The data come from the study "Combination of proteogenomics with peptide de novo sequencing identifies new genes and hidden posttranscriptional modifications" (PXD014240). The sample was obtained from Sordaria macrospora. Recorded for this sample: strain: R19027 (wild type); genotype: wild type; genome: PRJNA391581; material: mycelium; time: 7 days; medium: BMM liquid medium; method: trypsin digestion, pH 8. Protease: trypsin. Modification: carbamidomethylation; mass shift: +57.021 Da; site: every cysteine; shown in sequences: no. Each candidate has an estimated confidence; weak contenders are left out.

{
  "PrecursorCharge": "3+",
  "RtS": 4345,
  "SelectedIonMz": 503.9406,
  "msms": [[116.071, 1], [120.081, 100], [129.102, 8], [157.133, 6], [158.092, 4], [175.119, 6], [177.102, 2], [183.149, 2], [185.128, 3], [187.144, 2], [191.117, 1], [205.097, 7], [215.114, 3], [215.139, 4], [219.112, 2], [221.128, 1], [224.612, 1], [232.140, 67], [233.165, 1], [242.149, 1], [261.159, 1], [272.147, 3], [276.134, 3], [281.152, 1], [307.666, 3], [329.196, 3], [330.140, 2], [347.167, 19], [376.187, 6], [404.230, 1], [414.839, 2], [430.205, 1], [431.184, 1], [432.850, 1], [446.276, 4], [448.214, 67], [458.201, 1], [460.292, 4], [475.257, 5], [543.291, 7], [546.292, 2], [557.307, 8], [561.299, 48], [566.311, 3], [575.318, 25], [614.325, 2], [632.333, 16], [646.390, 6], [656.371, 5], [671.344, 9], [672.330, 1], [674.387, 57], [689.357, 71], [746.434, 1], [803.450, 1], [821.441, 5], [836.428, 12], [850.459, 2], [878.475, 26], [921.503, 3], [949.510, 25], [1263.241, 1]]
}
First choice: KAFLDVFGALTDGR [0.99]
Chemical formula: C69H108N18O20; Monoisotopic mass: 1508.7987 Da; Precursor mass error: +0.8 ppm; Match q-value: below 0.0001; Organism: Sordaria macrospora; Precursor neutral mass: 1508.800 Da
Assignments: immonium F (120.081) | y7+ (689.357) | y2+ (232.140) | y4+ (448.214) | b6+ (674.387) | y5+ (561.299) | b8+ (878.475) | b9+ (949.510) | b5+ (575.318) | y3+ (347.167) | y6+ (632.333) | y8+ (836.428) | y7-H2O+ (671.344) | b5-H2O+ (557.307) | y5-H2O+ (543.291) | int FG (205.097) | a6+ (646.390) | y1+ (175.119) | int AL-CO (157.133) | int FLD (376.187) | b6-H2O+ (656.371) | b9++ (475.257) | y1-NH3+ (158.092) | b4+ (460.292) | int LT (215.139) | y6-H2O++ (307.666) | int FGA (276.134) | int AL (185.128) | y2-NH3+ (215.114) | b3-H2O+ (329.196) | y5-H2O++ (272.147) | int LT-CO (187.144) | y6-H2O+ (614.325) | y3-NH3+ (330.140) | int FG-CO (177.102) | int AF (219.112) | int FL (261.159) | y4-NH3+ (431.184) | int FL-CO (233.165) | int GAL (242.149) | y4-H2O+ (430.205) | int AF-CO (191.117) | y7-NH3+ (672.330) | y4++ (224.612) | y5++ (281.152) | b7-H2O+ (803.450)